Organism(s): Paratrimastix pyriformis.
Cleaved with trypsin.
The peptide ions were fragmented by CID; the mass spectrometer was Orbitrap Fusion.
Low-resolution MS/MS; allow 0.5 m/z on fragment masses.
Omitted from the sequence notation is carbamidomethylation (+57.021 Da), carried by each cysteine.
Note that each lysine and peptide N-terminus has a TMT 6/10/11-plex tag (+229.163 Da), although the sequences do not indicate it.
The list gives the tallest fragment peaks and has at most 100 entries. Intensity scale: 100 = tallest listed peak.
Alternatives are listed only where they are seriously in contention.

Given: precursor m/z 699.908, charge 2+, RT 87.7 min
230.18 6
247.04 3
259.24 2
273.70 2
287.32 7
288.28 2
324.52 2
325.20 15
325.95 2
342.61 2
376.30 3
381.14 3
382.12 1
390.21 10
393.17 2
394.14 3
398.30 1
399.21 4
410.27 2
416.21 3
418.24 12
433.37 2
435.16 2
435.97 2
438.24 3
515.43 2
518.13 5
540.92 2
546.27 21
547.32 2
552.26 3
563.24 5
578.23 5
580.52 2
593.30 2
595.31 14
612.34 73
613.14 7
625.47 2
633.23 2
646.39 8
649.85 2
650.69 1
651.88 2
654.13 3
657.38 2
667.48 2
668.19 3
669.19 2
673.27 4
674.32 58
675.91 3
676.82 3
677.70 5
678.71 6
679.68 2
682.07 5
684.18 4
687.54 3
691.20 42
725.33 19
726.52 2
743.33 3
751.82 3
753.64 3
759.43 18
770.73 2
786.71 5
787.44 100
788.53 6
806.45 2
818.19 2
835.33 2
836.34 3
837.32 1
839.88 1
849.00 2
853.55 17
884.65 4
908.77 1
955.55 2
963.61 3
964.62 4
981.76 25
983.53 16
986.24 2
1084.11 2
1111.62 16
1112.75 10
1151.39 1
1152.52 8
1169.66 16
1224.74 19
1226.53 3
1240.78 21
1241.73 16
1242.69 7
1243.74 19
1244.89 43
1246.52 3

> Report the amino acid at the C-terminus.
Arginine [R].

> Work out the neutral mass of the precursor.
Neutral mass = 2 × (m/z − 1.00728) = 1397.801 Da.

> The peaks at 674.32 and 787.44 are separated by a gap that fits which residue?
The difference is 113.12, which corresponds to leucine or isoleucine (L/I), residue mass 113.08.

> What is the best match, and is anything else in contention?
1. GMQQIPVQIR (99%)

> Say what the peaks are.
y3 416.21 | y5 612.34 | y6 725.33 | y7 853.55 | y8 981.76 | b1 287.32 | b2 418.24 | b3 546.27 | b4 674.32 | b5 787.44 | b7 983.53 | b8 1111.62 | b9 1224.74 | y3-NH3 399.21 | y5-NH3 595.31 | y8-H2O 963.61 | y8-NH3 964.62 | b4-NH3 657.38 | a1 259.24 | a2 390.21 | a4 646.39 | a5 759.43 | a7 955.55 | prec-H2O 2+ 691.20 | b3 isotope 547.32 | y6 isotope 726.52 | b5 isotope 788.53

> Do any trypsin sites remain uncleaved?
There are none.

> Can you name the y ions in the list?
y3, y5, y6, y7 and y8.